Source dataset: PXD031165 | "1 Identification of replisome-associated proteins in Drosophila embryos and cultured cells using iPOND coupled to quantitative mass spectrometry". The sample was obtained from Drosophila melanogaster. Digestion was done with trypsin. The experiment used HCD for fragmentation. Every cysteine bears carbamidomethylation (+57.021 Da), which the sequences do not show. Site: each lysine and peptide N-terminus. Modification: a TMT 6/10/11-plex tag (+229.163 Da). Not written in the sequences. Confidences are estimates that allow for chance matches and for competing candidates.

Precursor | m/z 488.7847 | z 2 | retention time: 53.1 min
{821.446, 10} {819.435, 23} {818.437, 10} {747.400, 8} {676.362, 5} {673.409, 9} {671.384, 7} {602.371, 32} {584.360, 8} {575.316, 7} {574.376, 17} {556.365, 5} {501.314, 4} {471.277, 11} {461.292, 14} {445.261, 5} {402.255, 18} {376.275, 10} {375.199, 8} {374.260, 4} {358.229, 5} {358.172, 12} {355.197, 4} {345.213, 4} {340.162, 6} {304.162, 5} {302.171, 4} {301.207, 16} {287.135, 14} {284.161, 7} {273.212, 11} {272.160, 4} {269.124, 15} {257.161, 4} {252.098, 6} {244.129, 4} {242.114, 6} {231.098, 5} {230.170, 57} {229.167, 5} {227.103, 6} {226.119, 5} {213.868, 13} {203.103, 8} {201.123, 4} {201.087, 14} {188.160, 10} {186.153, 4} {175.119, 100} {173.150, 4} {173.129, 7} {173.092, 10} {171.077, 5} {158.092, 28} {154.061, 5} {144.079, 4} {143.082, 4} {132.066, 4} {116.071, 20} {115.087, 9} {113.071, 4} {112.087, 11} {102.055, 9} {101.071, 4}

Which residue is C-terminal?
That is arginine (R).

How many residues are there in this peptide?
7 residues.

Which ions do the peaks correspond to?
  175.119 y1
  304.162 y2
  375.199 y3
  575.316 y5
  676.362 y6
  301.207 b1
  402.255 b2
  602.371 b4
  673.409 b5
  158.092 y1-NH3
  287.135 y2-NH3
  358.172 y3-NH3
  471.277 b3-H2O
  584.360 b4-H2O
  273.212 a1
  374.260 a2
  461.292 a3
  574.376 a4
  173.092 int(AE-CO)
  173.129 int(SI-CO)
  201.087 int(AE)
  201.123 int(SI)
  272.160 int(SIA)
  284.161 int(TSI-H2O)
  302.171 int(TSI)
  102.055 Imm-E
  112.087 Imm-R-NH3
  230.170 tag ion

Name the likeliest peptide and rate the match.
{"ATSIAER": "very likely, 95%"}

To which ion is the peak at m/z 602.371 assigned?
The ion b4 gives the peak at m/z 602.371; it corresponds to the first 4 residues (ATSI), charge 1+.